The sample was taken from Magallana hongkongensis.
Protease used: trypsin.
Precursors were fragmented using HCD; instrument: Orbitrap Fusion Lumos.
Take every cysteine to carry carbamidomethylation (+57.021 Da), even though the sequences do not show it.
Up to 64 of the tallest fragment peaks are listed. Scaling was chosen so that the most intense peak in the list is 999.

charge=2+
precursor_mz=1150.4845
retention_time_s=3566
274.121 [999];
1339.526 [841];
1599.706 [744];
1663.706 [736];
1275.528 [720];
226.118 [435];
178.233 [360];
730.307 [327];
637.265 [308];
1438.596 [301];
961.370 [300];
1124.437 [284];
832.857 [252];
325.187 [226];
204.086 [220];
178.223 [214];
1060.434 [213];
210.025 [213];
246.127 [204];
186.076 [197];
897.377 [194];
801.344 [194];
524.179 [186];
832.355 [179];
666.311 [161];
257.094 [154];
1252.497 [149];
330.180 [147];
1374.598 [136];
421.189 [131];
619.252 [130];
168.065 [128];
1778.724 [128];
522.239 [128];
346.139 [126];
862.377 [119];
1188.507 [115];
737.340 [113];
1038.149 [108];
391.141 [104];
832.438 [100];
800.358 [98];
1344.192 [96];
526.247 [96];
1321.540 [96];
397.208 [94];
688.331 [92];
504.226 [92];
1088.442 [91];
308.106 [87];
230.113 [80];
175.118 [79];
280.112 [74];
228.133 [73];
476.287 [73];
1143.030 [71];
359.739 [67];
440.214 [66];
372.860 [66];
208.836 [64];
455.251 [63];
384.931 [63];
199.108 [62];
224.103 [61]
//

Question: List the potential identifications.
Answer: LCFTDPQVSQYCAGM[+15.9949]ESYK - 0.99

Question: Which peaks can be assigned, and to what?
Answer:
274.121	b2
1339.526	y11
1599.706	y14-CH4SO
1663.706	y14
1275.528	y11-CH4SO
226.118	int(PQ)
730.307	y6
637.265	b5
1438.596	y12
961.370	y8
1124.437	y9
832.857	y14 2+ isotope
325.187	int(PQV)
1060.434	y9-CH4SO
246.127	a2
897.377	y8-CH4SO
801.344	y7
524.179	int(CFTD)
832.355	y14 2+
666.311	y6-CH4SO
1252.497	y10
1374.598	y12-CH4SO
421.189	b3
619.252	b5-H2O
1778.724	y15
522.239	b4
862.377	b7
737.340	y7-CH4SO
800.358	y14-CH4SO 2+
526.247	y4
397.208	y3
504.226	b4-H2O
308.106	int(CF)
280.112	int(CF-CO)
228.133	int(QV)
440.214	int(DPQV)

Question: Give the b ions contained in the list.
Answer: b2, b3, b4, b5 and b7.